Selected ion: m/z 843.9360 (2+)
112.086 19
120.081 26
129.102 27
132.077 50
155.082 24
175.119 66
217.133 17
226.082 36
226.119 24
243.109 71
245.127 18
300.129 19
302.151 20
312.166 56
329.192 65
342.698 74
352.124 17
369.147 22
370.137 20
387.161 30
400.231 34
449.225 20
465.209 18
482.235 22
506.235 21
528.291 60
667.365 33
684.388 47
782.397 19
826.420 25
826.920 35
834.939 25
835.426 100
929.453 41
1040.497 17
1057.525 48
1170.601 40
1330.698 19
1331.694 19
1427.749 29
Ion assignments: 175.119 y1; 329.192 y3; 400.231 y4; 528.291 y5; 684.388 y6; 243.109 b2; 300.129 b3; 387.161 b4; 312.166 y3-NH3; 667.365 y6-NH3; 782.397 y7-NH3; 929.453 y8-NH3; 1057.525 y9-NH3; 1170.601 y10-NH3; 1427.749 y13-NH3; 226.082 b2-NH3; 369.147 b4-H2O; 370.137 b4-NH3; 482.235 b5-H2O; 834.939 prec-H2O²⁺; 835.426 prec-NH3²⁺; 155.082 PG internal; 226.119 APG internal; 112.086 immonium R-NH3; 120.081 immonium F
Likeliest peptide: NQGSLLQFDRQAPGR
Reliability: confident, 99%
Modified residues: none
Chemical formula: C71H115N25O23
Precursor mass error: -1.4 ppm
Measured neutral mass: 1685.857 Da

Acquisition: Recorded for this sample: run type: standard. Fragmentation method: HCD. Material: synthetic peptides.